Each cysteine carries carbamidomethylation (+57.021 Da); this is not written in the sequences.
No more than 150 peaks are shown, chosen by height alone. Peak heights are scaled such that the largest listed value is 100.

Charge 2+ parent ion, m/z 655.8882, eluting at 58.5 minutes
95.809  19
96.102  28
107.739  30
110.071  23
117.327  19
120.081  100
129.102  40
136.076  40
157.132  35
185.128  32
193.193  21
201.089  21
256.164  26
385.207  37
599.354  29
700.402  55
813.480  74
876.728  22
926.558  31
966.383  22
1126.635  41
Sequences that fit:
1) AIAEIITPVVER (confidence 0.99)
Mods: none
Elemental formula: C59H103N15O18
Calculated monoisotopic mass: 1309.7606 Da
Precursor mass error: +1.0 ppm
Bond coverage: 6 of 11
Protein's organism: Aspergillus brasiliensis
Observed mass: 1309.762 Da
Annotated peaks:
157.132 → a2
185.128 → b2
201.089 → int. AE
256.164 → b3
385.207 → b4
599.354 → y5
700.402 → y6
813.480 → y7
926.558 → y8
1126.635 → y10

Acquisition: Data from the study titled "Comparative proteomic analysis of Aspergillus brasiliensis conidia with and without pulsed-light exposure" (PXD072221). The sample comes from Aspergillus brasiliensis CBS 101740. Recorded for this sample: strain: CBS 101740; material: conidia; treatment: pulsed light; dose: 1.24 J/cm2. Proteins were subjected to digestion with trypsin. The instrument in this experiment was Q Exactive HF.